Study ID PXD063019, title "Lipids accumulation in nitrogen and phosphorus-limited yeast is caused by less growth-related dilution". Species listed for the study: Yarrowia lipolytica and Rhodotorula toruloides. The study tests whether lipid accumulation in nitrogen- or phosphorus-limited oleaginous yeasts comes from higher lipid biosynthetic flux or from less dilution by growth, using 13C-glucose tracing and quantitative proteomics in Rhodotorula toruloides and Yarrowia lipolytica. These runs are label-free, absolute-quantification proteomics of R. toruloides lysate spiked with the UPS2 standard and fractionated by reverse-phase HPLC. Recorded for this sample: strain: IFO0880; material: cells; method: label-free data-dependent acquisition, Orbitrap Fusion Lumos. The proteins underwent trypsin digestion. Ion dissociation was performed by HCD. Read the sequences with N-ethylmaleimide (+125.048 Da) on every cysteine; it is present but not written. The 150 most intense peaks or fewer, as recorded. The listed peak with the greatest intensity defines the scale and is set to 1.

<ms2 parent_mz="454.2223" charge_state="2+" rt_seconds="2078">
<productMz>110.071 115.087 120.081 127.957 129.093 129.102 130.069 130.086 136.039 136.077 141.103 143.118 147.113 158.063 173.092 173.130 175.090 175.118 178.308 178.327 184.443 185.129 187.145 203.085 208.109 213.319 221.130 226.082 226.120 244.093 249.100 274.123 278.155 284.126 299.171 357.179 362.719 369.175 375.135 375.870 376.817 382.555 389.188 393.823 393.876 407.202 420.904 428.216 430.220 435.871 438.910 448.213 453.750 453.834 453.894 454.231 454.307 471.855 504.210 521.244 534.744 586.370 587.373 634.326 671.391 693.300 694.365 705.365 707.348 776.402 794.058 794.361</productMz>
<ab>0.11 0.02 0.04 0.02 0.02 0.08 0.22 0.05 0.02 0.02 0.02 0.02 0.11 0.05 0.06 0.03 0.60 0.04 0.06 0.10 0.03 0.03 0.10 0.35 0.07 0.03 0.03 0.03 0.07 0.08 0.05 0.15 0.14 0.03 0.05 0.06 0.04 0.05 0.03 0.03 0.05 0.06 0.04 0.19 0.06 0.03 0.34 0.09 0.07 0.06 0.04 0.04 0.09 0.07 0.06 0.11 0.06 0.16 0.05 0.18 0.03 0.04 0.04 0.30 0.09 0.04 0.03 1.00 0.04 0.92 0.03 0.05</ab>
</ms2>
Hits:
- MAALNEMK - 0.99
Mods: none
Mass error: -0.3 ppm
Bonds covered: 7 of 7
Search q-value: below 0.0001
Order not fixed by the main ion series: none
Matched peaks:
* 129.102 = y1-H2O
* 130.086 = y1-NH3
* 147.113 = y1
* 175.090 = a2
* 185.129 = int(AL)
* 203.085 = b2
* 226.082 = int(NE-H2O)
* 244.093 = int(NE)
* 274.123 = b3
* 278.155 = y2
* 299.171 = int(ALN)
* 357.179 = int(LNE)
* 375.135 = int(NEM)
* 389.188 = y3-H2O
* 407.202 = y3
* 428.216 = int(ALNE)
* 504.210 = y4-NH3
* 521.244 = y4
* 634.326 = y5
* 705.365 = y6
* 776.402 = y7